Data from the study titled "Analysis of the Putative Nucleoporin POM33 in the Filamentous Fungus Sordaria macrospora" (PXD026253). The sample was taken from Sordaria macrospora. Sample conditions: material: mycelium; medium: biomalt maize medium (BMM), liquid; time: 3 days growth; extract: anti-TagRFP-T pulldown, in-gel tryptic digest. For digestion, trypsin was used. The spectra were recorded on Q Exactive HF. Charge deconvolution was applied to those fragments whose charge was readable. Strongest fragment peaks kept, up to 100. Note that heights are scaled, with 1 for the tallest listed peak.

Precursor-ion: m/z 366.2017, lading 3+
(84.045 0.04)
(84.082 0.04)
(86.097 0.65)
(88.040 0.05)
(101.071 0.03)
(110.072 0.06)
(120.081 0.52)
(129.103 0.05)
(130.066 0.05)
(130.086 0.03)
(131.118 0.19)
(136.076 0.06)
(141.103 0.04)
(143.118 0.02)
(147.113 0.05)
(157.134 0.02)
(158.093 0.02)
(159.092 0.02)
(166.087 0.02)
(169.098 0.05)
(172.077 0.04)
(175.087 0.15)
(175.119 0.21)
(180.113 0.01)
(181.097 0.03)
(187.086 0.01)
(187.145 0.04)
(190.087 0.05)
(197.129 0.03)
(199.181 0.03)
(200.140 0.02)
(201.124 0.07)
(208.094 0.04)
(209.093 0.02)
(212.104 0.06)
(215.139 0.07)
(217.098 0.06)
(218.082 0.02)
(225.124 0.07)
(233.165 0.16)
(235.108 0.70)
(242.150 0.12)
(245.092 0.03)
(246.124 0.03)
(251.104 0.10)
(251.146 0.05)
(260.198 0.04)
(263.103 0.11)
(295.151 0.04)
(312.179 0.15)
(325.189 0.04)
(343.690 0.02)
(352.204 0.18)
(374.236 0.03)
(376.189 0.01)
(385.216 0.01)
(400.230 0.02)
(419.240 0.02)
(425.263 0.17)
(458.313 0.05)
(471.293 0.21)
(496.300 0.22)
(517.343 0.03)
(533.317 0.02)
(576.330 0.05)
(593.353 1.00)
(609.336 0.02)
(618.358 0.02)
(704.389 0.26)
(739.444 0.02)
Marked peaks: 175.119 y(1), 312.179 y(2), 425.263 y(3), 496.300 y(4), 593.353 y(5), 263.103 b(2), 376.189 b(3), 158.093 y(1)-NH3, 295.151 y(2)-NH3, 576.330 y(5)-NH3, 704.389 y(6)-NH3, 245.092 b(2)-H2O, 88.040 a(1), 235.108 a(2), 141.103 internal PA-CO, 169.098 internal PA, 242.150 internal LQ, 419.240 internal PALH, 84.045 imm Q-NH3, 86.097 imm L/I, 101.071 imm Q, 110.072 imm H, 120.081 imm F
Interpretation: DFLQPALHR - almost certain, 99%
Precursor error: +0.7 ppm; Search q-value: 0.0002; Protein match: Nuclear envelope protein (SMACR_06767, A0A8S8ZQJ5); Species: Sordaria macrospora; Precursor neutral mass: 1095.583 Da; Residues the ladder does not order: D1-F2